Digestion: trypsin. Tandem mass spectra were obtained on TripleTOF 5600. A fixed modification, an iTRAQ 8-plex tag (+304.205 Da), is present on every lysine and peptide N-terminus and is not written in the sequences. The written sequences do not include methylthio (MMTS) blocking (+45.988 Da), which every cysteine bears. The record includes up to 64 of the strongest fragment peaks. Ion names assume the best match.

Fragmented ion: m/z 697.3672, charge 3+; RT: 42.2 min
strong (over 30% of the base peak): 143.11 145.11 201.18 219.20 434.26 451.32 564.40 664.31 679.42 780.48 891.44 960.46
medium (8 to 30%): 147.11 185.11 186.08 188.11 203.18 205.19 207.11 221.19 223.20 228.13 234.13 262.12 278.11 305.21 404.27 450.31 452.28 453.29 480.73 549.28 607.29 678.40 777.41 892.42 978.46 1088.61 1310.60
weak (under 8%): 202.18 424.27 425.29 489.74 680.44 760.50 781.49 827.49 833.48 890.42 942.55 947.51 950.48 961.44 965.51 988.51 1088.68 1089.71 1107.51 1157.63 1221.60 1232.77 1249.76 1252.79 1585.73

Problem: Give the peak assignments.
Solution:
451.32,y1
564.40,y2
780.48,y4
434.26,b1
549.28,b2
664.31,b3
891.44,b5
978.46,b6
1310.60,b9
960.46,b6-H2O
961.44,b6-NH3
1107.51,b7-H2O
950.48,a6
262.12,internal-FN
305.21,cleaved tag

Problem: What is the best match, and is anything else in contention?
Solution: EDDLNSFNATDLK (confidence 0.99)

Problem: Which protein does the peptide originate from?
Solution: Leukotriene A-4 hydrolase (LTA4H, P09960), residues 481 to 493.